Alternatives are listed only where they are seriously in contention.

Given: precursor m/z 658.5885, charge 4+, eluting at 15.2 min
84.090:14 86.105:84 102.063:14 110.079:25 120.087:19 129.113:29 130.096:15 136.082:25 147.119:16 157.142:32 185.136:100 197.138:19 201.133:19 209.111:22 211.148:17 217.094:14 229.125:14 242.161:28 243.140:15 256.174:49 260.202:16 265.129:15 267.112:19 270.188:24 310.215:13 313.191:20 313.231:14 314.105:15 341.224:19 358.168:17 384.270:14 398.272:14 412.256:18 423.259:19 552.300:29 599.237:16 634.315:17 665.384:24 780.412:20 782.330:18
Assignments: {"423.26": "y3+", "552.30": "y4+", "665.38": "y5+", "780.41": "y6+"}
Possible peptides:
  LAALGVVDSEIAHEFNANDLEYLK (tentative)

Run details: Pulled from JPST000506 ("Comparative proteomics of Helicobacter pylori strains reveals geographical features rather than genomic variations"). The sample: organism: Helicobacter pylori. Digestion protease: trypsin.